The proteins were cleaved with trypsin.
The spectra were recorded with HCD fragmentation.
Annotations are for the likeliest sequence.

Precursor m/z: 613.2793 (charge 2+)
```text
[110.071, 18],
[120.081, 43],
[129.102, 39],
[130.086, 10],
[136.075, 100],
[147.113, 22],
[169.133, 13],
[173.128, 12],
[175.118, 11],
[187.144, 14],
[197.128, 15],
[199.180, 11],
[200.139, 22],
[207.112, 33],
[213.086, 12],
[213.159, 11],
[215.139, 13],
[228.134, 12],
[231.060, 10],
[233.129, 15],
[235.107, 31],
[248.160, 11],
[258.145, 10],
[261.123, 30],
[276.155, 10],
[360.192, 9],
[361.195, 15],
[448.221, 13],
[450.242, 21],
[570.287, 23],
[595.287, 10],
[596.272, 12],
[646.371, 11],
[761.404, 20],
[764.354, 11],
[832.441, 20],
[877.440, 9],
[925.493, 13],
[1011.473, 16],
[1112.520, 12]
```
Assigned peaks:
147.113: y1 +K
248.160: y2 +T
646.371: y6
761.404: y7 +N[+0.9840]
832.441: y8 +A
231.060: b2 +DD
129.102: y1-H2O
130.086: y1-NH3
136.075: immonium Y
Candidates, best first:
1) DDYAN[+0.9840]GLLDTK [0.99]
Modified residues: deamidation on N5
Elemental formula: C52H80N12O22
Theoretical neutral mass: 1224.5510 Da
Precursor mass error: -5.7 ppm
Intensity explained: 33%
Bonds covered: 6 of 10
Observed mass: 1224.544 Da